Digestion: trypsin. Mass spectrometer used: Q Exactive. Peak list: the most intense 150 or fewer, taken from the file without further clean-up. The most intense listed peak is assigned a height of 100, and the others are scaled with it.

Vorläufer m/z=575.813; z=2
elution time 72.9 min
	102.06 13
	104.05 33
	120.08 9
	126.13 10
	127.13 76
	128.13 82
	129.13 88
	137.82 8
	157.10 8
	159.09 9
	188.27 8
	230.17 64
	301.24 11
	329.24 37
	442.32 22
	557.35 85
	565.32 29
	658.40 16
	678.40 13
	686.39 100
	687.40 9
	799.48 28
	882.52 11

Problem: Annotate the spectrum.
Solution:
m/z 329.24: b1 +[TMT6plex]-V
m/z 442.32: b2 +L
m/z 557.35: b3 +D
m/z 686.39: b4 +E
m/z 799.48: b5 +L
m/z 102.06: y1-H2O
m/z 882.52: b6-H2O
m/z 301.24: a1
m/z 658.40: a4
m/z 104.05: immonium M
m/z 230.17: whole tag
m/z 126.13: reporter ion
m/z 127.13: reporter ion
m/z 128.13: reporter ion
m/z 129.13: reporter ion
m/z 687.40: b4 isotope

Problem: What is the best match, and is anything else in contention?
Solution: [TMT6plex]-VLDELTMT 0.98

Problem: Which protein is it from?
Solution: Keratin 91 (krt91, Q6DHB6), residues 212 to 219 (not unique: other genes encoding it, 4).

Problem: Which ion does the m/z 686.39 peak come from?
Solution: Ion b4 is the peak at m/z 686.39: the first 4 residues (VLDE), charge 1+.

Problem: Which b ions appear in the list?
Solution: b1, b2, b3, b4 and b5.

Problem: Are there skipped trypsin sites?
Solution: No, none.